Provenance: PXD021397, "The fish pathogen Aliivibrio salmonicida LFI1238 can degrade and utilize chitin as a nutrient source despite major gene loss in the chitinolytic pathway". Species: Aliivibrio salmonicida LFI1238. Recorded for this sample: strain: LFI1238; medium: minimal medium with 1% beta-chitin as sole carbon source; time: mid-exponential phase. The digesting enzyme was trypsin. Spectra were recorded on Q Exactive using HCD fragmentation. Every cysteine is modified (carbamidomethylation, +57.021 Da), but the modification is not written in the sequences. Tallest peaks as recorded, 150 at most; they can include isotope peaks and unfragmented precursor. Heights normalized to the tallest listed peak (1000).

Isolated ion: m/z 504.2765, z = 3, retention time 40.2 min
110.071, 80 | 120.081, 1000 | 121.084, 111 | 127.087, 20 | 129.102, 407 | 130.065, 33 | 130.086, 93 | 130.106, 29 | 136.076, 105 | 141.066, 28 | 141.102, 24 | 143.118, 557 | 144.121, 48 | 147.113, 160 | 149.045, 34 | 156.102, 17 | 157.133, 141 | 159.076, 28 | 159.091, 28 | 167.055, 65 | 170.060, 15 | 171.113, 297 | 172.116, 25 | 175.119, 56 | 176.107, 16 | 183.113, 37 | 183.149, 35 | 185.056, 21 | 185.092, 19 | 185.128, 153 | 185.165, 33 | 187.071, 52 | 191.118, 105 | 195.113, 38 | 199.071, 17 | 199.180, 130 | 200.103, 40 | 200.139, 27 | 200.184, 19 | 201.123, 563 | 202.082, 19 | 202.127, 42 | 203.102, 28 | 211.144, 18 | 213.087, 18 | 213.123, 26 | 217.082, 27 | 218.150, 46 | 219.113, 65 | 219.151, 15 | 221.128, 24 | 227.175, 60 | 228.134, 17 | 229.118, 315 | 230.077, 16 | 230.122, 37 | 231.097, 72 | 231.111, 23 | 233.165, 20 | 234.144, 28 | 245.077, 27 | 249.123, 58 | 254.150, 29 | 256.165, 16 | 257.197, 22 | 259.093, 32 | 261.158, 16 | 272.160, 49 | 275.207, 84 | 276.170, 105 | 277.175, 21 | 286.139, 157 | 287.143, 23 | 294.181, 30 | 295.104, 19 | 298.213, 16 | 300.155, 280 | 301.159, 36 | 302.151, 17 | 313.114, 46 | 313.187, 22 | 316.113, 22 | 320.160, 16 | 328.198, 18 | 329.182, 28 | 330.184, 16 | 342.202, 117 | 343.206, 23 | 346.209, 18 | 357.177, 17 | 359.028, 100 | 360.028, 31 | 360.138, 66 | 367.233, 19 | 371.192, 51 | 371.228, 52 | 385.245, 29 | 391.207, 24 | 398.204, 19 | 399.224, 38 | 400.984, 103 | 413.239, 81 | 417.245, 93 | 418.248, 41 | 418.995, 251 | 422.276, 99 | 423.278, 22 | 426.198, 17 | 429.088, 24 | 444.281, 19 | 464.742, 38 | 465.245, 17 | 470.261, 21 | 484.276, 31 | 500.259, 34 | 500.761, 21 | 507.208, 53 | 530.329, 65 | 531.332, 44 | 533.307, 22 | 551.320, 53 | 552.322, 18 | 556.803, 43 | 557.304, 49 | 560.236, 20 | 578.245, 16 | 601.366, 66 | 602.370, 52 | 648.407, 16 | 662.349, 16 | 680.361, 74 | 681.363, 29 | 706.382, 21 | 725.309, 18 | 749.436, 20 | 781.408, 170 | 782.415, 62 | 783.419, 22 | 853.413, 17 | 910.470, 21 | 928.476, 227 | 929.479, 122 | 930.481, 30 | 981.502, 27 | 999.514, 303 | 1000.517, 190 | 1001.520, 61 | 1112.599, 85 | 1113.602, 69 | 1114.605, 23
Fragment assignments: 147.113 [y1 +K], 275.207 [y2 +K], 422.276 [y3 +F], 551.320 [y4 +E], 680.361 [y5 +E], 781.408 [y6 +T], 391.207 [y6²⁺], 928.476 [y7 +F], 464.742 [y7²⁺], 999.514 [y8 +A], 500.259 [y8²⁺], 1112.599 [y9 +I], 556.803 [y9²⁺], 706.382 [y12²⁺ +ADI], 171.113 [b2 +VA], 286.139 [b3 +D], 399.224 [b4 +I], 129.102 [y1-H2O], 130.086 [y1-NH3], 257.197 [y2-H2O], 533.307 [y4-H2O], 662.349 [y5-H2O], 910.470 [y7-H2O], 981.502 [y8-H2O], 143.118 [a2], 371.228 [a4], 157.133 [int(IA-CO)], 159.076 [int(AD-CO)], 185.128 [int(IA)], 187.071 [int(AD)], 191.118 [int(AF-CO)], 199.180 [int(II-CO)], 201.123 [int(DI-CO)], 203.102 [int(TE-CO)], 213.087 [int(TE-H2O)], 219.113 [int(AF)], 221.128 [int(FT-CO)], 227.175 [int(II)], 229.118 [int(DI)], 231.097 [int(TE)], 231.111 [int(FT-H2O)], 249.123 [int(FT)], 259.093 [int(EE)], 276.170 [int(FK)], 298.213 [int(IIA)], 300.155 [int(ADI)], 302.151 [int(AFT-H2O)], 320.160 [int(AFT)], 342.202 [int(DII)], 360.138 [int(TEE)], 413.239 [int(ADII)], 507.208 [int(FTEE)], 120.081 [Imm-F], 121.084 [Imm-F 13C], 130.106 [y1-H2O 13C], 144.121 [a2 13C], 172.116 [b2 13C], 200.184 [int(II-CO) 13C], 202.127 [int(DI-CO) 13C], 230.122 [int(DI) 13C], 277.175 [int(FK) 13C], 287.143 [b3 13C], 301.159 [int(ADI) 13C], 343.206 [int(DII) 13C], 423.278 [y3 13C], 465.245 [y7²⁺ 13C], 500.761 [y8²⁺ 13C], 552.322 [y4 13C], 557.304 [y9²⁺ 13C], 681.363 [y5 13C], 782.415 [y6 13C], 783.419 [y6 13C2], 929.479 [y7 13C], 930.481 [y7 13C2], 1000.517 [y8 13C], 1001.520 [y8 13C2], 1113.602 [y9 13C], 1114.605 [y9 13C2]
Match: VADIIAFTEEFKK (secure)
Modifications: none
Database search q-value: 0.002
Protein match: Exported protein (VSAL_II0968, B6ESN1)
Position in protein: 58-70
Neutral mass: 1509.808 Da
Cleavage: one end was not made by the enzyme
Order not shown by the fragments: none